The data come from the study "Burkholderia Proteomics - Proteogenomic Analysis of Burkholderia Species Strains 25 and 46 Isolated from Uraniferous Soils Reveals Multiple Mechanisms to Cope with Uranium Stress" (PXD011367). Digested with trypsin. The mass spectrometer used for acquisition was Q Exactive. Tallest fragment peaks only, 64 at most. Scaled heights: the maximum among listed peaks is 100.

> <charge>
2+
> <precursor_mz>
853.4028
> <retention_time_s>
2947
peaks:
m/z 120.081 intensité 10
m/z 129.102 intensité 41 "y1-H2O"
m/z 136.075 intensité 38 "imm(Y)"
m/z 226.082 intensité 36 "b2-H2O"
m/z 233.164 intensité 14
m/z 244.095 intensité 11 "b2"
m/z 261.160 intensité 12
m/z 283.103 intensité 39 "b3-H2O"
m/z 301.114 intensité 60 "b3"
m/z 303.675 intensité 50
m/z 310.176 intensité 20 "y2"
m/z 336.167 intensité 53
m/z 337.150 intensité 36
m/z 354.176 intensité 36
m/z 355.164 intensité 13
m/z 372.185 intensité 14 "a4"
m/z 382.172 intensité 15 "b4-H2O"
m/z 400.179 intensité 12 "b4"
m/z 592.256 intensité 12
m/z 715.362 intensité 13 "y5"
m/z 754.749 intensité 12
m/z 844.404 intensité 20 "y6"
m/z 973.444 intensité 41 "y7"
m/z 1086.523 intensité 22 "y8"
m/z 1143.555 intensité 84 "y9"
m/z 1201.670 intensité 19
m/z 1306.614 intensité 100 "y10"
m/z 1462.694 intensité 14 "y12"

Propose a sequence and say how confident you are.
{"ENGVYGLEEYLEYK": "99%"}